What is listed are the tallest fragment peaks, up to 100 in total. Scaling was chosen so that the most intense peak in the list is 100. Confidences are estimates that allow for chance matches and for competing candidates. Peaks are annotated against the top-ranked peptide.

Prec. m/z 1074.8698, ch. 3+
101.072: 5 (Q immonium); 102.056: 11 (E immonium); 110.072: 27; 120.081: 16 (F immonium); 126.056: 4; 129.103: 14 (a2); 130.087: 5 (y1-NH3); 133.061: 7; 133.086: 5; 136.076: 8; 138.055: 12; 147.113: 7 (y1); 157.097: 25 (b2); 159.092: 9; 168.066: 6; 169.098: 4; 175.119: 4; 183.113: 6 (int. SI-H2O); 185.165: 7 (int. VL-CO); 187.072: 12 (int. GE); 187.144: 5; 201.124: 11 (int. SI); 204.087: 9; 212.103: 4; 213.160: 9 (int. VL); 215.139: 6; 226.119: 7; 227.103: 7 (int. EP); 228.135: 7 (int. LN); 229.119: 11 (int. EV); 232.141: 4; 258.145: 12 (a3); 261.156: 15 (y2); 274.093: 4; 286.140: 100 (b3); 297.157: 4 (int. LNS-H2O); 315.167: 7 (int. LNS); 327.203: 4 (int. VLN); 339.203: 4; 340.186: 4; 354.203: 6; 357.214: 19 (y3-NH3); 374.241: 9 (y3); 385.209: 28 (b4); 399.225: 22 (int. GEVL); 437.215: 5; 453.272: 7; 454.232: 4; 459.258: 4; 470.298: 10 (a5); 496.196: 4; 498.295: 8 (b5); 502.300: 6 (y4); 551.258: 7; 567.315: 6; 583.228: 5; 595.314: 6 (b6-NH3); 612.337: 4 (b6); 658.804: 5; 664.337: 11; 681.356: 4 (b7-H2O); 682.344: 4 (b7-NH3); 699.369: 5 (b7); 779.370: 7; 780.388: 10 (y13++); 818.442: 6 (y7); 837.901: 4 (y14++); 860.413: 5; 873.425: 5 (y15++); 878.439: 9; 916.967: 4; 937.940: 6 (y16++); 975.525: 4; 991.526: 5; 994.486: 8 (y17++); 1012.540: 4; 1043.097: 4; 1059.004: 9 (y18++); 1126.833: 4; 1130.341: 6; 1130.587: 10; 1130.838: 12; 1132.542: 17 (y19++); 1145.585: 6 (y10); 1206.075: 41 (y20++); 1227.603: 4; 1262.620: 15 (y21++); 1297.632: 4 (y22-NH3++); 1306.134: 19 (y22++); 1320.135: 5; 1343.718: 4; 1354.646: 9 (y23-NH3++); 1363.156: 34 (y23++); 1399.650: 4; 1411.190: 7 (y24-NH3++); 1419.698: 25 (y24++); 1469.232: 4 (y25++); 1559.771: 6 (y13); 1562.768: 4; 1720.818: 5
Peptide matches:
- VGEVLNSIFFELEADEREPTESTQQLNK (prob. 99%)
PTMs: none
Calculated monoisotopic mass: 3221.5728 Da
Bond coverage: 20 of 27
Protein: Angiotensinogen (AGT, P01019)

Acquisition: Sample organism: Homo sapiens. Conditions of this sample: material: blood plasma. Proteolysis was carried out with trypsin. Fragmentation was done with HCD.